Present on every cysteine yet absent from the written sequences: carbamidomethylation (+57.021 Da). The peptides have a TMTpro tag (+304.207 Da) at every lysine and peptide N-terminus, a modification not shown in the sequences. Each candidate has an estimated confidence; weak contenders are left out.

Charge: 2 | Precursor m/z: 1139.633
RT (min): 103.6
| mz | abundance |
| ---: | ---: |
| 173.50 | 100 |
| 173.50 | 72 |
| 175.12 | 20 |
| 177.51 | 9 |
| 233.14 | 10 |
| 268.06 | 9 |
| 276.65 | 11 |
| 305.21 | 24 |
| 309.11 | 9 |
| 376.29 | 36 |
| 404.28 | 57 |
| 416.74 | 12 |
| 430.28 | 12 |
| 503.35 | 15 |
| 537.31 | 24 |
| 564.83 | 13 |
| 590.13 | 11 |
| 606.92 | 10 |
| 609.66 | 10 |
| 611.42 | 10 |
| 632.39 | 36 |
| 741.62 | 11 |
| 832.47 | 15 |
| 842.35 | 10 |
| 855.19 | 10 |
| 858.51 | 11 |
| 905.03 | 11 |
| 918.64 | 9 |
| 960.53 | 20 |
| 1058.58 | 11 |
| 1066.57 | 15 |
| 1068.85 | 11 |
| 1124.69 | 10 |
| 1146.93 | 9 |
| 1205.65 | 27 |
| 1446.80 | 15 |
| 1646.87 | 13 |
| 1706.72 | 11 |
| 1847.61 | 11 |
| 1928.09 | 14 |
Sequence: VVEAEQLFAEVTEVAALR
Confidence: 0.99
PTMs: only the fixed ones | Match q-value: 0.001 | Source protein: Spectrin, beta, non-erythrocytic 4 (Sptbn4, A0A0G2K677) | Organism: Rattus norvegicus | Observed mass: 2277.251 Da | Order not fixed by the main ion series: A4-E5, A9-E10, V11-V14, A15-L17
Peak assignments:
404.28	b1
376.29	a1
632.39	b3
1205.65	y11
305.21	intact tag
960.53	b6
175.12	y1
832.47	b5
503.35	b2
1446.80	y13
1646.87	y15
430.28	y4
1058.58	y10
858.51	y8

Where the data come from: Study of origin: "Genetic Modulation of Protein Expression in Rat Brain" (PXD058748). The sample derives from Rattus norvegicus. Conditions of this sample: material: whole brain. Digestion was done with trypsin. Acquisition: HCD on Orbitrap Fusion.